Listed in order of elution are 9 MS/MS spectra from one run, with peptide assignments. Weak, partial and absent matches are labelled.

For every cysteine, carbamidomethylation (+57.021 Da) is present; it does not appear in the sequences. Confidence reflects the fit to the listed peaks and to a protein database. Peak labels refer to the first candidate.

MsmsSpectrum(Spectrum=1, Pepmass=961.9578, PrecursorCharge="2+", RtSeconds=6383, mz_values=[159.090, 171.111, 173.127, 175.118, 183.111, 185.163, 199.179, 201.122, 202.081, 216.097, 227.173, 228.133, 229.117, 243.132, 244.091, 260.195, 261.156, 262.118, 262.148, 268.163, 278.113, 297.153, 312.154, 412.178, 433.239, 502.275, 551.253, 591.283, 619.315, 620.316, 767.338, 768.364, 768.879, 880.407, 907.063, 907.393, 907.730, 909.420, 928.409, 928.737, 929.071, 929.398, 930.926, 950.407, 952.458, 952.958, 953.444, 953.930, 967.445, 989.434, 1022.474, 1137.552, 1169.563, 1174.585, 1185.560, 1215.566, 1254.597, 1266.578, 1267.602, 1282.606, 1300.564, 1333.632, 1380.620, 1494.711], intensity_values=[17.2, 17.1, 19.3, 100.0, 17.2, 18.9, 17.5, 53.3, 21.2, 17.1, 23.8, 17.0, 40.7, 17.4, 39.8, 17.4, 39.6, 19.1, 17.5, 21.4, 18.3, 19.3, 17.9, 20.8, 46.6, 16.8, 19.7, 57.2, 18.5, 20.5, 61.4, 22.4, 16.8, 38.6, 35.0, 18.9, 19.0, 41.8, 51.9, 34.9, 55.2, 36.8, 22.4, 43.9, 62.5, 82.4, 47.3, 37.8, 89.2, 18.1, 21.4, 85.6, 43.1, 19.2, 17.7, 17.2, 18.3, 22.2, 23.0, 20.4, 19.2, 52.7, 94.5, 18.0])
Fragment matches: 159.090: immonium W, 171.111: internal-GL, 175.118: y1, 201.122: a2, 202.081: internal-NS, 216.097: internal-EN-CO, 228.133: internal-LN, 229.117: b2, 244.091: internal-EN, 262.148: y2, 412.178: b4-H2O, 551.253: y4, 767.338: y6, 768.364: b7-H2O, 880.407: y7, 950.407: y8-NH3, 952.958: precursor-H2O++, 953.444: precursor-NH3++, 967.445: y8, 1137.552: y10, 1266.578: y11, 1380.620: y12
Rank 1: VENSLNEGLSLSEAW[Dioxidation]SR - probable
Elemental formula: C80H127N23O32
Monoisotopic mass: 1921.9017 Da
Stretches of unproven order: V1-E2, N3-L5, G8-L9, S12-E13, A14-W15

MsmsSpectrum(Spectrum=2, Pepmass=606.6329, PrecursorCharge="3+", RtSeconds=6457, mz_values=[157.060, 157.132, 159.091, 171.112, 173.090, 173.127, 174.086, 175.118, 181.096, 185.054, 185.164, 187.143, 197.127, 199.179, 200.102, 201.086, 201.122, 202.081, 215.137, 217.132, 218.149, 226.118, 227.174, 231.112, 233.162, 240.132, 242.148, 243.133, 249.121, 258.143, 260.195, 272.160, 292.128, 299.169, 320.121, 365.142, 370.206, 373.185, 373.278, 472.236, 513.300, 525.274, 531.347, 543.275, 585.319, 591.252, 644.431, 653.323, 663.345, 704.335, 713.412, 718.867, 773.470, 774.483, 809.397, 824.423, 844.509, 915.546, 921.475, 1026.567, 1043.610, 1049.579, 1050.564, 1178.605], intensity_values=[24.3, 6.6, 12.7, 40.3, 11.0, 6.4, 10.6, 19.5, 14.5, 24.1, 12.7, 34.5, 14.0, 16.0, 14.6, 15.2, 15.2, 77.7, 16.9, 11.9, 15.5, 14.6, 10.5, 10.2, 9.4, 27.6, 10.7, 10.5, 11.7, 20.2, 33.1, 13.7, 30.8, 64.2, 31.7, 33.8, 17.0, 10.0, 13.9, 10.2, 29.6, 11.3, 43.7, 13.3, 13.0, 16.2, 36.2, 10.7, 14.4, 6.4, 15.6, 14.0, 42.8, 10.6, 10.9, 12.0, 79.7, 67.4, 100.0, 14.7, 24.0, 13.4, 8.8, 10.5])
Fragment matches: 159.091: immonium W, 174.086: a2, 185.054: b2-NH3, 201.122: y2-NH3, 202.081: b2, 218.149: y2, 365.142: b3, 373.185: internal-PFQ, 591.252: internal-PFQW[Dioxidation], 663.345: y10++, 704.335: internal-PFQW[Dioxidation]L, 824.423: y6, 921.475: y7, 1049.579: y8, 1178.605: y9
Rank 1: SNYQFEKPFQW[Dioxidation]LAK - probable
Elemental formula: C86H120N20O24
Monoisotopic mass: 1816.8784 Da
Stretches of unproven order: S1-N2, F9-L12, A13-K14

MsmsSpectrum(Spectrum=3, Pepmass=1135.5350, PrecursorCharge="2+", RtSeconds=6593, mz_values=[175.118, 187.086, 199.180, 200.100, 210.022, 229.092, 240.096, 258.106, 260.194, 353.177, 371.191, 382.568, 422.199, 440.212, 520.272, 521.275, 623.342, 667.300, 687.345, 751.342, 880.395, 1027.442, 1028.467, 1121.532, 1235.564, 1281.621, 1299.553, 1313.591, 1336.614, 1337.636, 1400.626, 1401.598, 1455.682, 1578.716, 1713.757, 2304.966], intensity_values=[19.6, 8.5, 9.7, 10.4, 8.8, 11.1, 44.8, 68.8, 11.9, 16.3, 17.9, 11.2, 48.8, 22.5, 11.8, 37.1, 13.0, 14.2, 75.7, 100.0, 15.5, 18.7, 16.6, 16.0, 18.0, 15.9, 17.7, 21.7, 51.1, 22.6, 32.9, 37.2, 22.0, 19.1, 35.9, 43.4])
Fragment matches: 240.096: b2-H2O, 258.106: b2, 353.177: b3-H2O, 371.191: b3, 440.212: b4-H2O, 687.345: y7-CH4SO, 751.342: y7, 880.395: y8, 1027.442: y9, 1235.564: y12-CH4SO, 1299.553: y12, 1336.614: y13-CH4SO, 1400.626: y13, 1713.757: y16
Rank 1: EQLSVAEITNSAFEPASM[Oxidation]MAK - uncertain; EQLSVAEITNSAFEPASMM[Oxidation]AK - uncertain

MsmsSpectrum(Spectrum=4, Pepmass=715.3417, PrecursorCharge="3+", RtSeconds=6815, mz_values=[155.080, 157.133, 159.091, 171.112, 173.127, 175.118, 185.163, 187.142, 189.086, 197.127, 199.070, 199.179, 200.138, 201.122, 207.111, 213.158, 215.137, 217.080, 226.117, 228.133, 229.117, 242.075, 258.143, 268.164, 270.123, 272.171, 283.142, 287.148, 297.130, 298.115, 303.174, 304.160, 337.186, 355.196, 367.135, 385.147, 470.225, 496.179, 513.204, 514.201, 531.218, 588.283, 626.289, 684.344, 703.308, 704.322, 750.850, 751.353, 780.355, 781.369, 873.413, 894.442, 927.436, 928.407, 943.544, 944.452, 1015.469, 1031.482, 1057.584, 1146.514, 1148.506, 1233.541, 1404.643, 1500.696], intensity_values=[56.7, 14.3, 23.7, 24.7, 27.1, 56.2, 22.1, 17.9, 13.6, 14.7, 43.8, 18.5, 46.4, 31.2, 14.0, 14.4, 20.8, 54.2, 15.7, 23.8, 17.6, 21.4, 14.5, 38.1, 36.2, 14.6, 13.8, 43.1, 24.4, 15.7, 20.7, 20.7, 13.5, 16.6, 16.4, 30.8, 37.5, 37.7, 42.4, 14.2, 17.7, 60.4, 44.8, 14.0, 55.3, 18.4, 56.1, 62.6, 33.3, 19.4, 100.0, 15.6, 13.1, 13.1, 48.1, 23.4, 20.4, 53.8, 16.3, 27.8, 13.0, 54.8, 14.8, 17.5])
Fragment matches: 155.080: internal-PG, 159.091: immonium W, 171.112: internal-GL, 173.127: internal-LS-CO, 175.118: y1, 201.122: internal-LS, 229.117: internal-LD, 258.143: internal-GLS, 268.164: internal-IPG, 304.160: y2, 355.196: internal-PGLS, 385.147: b3-NH3, 513.204: b4-H2O, 531.218: b4, 588.283: y4, 626.289: b5-H2O, 703.308: y5, 750.850: y14++, 751.353: y14++ iso1, 780.355: b7-H2O, 873.413: y7, 927.436: y8-NH3, 944.452: y8, 1031.482: y9, 1146.514: y10, 1233.541: y11, 1500.696: y14
Rank 1: QW[Oxidation]AEIPGLSDSAGLDFHER - uncertain

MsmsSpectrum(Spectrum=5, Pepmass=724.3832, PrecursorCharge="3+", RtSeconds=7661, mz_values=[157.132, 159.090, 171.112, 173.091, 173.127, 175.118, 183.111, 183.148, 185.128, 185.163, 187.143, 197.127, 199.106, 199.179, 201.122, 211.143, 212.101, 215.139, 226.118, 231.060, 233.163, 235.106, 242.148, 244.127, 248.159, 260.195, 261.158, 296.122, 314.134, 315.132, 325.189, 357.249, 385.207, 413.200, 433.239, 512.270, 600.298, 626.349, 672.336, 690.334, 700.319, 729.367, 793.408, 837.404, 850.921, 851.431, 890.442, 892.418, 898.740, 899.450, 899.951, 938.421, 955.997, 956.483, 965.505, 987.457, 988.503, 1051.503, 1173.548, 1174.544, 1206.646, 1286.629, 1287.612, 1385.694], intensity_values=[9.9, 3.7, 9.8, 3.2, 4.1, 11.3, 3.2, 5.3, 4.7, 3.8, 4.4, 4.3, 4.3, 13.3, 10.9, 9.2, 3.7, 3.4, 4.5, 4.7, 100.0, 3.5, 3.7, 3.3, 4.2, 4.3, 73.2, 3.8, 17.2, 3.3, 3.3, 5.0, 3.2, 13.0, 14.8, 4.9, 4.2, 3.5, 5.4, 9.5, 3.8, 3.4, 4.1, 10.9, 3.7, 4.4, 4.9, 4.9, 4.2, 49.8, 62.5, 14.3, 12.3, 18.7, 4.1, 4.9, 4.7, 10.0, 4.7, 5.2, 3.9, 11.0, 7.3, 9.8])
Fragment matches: 157.132: internal-LA-CO, 171.112: internal-PT-CO, 173.091: y3-NH3++, 183.148: internal-LP-CO, 185.128: internal-LA, 199.106: internal-PT, 211.143: internal-LP, 233.163: a2, 248.159: y2, 261.158: b2, 296.122: internal-PTD-H2O, 314.134: internal-PTD, 413.200: internal-PTDV, 433.239: y4, 512.270: internal-PTDVV, 672.336: y7-H2O, 690.334: y7, 837.404: y8, 850.921: y16++, 890.442: y17-H2O++, 899.450: y17++, 899.951: y17++ iso1, 955.997: y18++, 965.505: y9, 1173.548: y11, 1174.544: y11 iso1, 1206.646: b11, 1286.629: y12, 1385.694: y13
Rank 1: FILPTDVVLADKFAADANTK with a sodium ion in place of a proton (+21.982 Da); the site is not settled - probable

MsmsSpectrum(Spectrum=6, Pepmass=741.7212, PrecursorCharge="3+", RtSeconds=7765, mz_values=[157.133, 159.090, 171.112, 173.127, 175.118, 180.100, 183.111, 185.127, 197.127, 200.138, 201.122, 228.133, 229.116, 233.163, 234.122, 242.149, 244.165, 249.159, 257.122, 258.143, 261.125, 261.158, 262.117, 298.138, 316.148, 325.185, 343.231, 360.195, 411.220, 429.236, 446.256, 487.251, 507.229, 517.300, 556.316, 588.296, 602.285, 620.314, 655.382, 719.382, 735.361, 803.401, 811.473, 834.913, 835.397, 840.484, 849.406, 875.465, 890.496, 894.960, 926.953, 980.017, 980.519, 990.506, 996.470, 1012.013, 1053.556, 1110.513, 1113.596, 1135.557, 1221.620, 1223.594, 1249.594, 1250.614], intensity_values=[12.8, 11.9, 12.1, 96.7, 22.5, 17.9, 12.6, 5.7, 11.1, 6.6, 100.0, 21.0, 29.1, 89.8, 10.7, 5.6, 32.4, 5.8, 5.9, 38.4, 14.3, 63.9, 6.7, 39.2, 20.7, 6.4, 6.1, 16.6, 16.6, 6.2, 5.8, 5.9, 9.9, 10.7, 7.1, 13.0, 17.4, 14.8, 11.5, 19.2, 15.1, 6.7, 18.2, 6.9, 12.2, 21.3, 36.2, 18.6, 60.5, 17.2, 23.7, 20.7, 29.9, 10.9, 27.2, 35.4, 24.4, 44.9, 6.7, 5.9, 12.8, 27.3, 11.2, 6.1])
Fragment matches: 173.127: a2, 175.118: y1, 183.111: b2-H2O, 201.122: b2, 242.149: internal-GIA, 258.143: b3, 360.195: y4, 507.229: y5, 556.316: y6-CH4SO, 620.314: y6, 655.382: y7-CH4SO, 719.382: y7, 811.473: y9-CH4SO, 834.913: y16++, 875.465: y9, 894.960: y18-CH4SO++, 926.953: y18++, 980.017: y20-CH4SO++, 980.519: y20-CH4SO++ iso1, 1012.013: y20++, 1135.557: b11, 1249.594: b12
Rank 1: TVGIALNLESDNVGVVLM[Oxidation]GAGR, carrying a sodium ion in place of a proton (+21.982 Da) at an undetermined site - probable

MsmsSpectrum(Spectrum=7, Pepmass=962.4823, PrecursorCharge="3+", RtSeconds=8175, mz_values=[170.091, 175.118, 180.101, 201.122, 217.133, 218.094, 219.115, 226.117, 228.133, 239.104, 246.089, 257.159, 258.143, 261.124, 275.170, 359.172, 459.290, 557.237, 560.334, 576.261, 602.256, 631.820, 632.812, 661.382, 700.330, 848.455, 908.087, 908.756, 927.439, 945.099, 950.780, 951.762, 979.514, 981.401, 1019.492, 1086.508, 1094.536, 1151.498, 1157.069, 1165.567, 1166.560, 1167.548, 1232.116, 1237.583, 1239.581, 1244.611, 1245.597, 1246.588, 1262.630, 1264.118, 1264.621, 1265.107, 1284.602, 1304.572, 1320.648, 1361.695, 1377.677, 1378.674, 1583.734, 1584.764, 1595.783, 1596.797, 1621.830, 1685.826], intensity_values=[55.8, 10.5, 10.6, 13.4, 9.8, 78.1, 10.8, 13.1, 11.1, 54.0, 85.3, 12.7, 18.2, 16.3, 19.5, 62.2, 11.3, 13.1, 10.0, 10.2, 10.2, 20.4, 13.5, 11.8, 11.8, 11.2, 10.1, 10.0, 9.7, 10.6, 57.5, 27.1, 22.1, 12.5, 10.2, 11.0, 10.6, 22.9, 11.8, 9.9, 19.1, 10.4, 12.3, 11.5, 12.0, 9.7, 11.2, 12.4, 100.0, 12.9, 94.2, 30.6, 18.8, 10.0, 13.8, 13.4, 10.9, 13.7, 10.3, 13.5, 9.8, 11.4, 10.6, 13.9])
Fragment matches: 201.122: internal-IS, 218.094: a2, 246.089: b2, 257.159: y2-H2O, 258.143: y2-NH3, 275.170: y2, 359.172: b3, 459.290: y4, 560.334: y5, 602.256: internal-PADGNF, 631.820: y12++, 661.382: y6, 979.514: y9, 1094.536: y10, 1165.567: y11, 1244.611: y12-H2O, 1245.597: y12-NH3, 1262.630: y12, 1264.118: y25++, 1320.648: y26++, 1361.695: y13, 1377.677: y27-NH3++
Rank 1: NMISGSAQADVALLMVPADGNFTTAIQK with a sodium ion in place of a proton (+21.982 Da) (unlocalised) - uncertain

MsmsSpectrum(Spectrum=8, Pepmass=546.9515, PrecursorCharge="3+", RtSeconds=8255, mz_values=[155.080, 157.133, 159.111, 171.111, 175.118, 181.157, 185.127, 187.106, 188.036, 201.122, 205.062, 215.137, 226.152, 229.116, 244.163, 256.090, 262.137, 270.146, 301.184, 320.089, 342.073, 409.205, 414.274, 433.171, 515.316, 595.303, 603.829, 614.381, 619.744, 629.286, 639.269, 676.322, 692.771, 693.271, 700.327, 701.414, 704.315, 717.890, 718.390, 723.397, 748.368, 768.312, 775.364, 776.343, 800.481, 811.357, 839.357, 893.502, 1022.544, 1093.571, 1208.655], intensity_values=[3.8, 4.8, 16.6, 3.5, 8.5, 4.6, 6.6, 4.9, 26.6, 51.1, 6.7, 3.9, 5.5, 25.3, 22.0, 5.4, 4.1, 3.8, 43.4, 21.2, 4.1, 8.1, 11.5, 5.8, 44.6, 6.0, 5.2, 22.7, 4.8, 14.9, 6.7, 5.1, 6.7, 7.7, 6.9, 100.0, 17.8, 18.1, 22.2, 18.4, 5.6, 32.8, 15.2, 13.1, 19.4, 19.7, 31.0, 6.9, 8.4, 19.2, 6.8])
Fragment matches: 155.080: internal-GP, 157.133: internal-LA-CO, 159.111: internal-VS-CO, 171.111: internal-AV, 185.127: internal-LA, 187.106: internal-VS, 201.122: internal-VT, 205.062: b2, 215.137: internal-TL, 226.152: y2-H2O, 229.116: internal-DI, 244.163: y2, 256.090: b3-CH4SO, 301.184: y3, 320.089: b3, 414.274: y4, 433.171: b4, 515.316: y5, 603.829: y12++, 614.381: y6, 701.414: y7, 704.315: b7-CH4SO, 717.890: y14++, 718.390: y14++ iso1, 768.312: b7, 800.481: y8, 811.357: a8, 839.357: b8, 1022.544: y10, 1093.571: y11
Rank 1: GM[Oxidation]DILAEAVSVTLGPK and a sodium ion in place of a proton (+21.982 Da), position not fixed by the fragments - probable

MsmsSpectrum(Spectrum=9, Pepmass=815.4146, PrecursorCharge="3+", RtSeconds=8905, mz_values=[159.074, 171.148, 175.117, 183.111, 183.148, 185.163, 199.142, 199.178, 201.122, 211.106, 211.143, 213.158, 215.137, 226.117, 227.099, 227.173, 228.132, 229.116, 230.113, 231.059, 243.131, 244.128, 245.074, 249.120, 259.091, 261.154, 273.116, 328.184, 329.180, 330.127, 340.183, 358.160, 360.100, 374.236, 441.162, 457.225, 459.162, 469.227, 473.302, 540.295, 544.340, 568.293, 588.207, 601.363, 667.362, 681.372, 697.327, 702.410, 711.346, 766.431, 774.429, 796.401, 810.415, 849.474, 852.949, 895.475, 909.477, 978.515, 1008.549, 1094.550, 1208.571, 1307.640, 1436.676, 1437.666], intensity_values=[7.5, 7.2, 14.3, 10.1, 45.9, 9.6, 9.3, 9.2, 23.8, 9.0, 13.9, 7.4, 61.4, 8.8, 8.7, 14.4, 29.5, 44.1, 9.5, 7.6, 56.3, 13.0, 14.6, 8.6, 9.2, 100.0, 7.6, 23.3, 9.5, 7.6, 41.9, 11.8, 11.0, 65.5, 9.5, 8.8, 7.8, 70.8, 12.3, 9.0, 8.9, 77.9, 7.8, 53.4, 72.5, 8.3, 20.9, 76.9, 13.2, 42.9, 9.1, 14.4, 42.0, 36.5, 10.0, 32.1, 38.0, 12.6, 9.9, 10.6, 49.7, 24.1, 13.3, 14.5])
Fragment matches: -
Rank 1: unknown

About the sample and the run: Proteins were subjected to digestion with trypsin. Source instrument: Q Exactive.